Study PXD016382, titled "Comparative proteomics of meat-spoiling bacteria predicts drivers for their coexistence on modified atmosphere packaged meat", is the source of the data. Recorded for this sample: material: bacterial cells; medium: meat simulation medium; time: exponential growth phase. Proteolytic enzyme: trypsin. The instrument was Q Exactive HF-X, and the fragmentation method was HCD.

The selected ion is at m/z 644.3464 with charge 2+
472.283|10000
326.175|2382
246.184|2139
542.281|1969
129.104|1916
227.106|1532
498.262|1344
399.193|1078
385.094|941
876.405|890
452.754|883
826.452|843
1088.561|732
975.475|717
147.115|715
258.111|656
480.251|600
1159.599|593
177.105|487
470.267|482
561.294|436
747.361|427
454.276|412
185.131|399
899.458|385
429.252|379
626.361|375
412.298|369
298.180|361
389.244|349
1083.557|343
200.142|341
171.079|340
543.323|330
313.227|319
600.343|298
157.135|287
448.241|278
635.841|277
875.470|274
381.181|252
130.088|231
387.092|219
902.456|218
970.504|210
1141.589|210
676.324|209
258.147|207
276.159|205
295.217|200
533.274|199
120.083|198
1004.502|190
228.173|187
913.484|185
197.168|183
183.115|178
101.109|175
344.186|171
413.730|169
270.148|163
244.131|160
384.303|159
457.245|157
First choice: KALVEADGDLEK
Confidence in the match: strong
Molecular formula: C55H94N14O21
Monoisotopic mass: 1286.6718 Da
Explained intensity: 28%
Cleavages seen: 10 of 11
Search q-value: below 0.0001
Order taken from the database: G8-D9
Identified fragments: a1 101.109, y1-H2O 129.104, y1-NH3 130.088, y1 147.115, b2-NH3 183.115, b2 200.142, y2-H2O 258.147, y2 276.159, b3-H2O 295.217, b6-NH3++ 298.180, b3 313.227, a4 384.303, y3 389.244, b4 412.298, b10-NH3++ 498.262, y5 561.294, prec-NH3++ 635.841, y6 676.324, y7 747.361, y8 876.405, b9 899.458, y9 975.475, y10 1088.561, b11 1141.589, y11 1159.599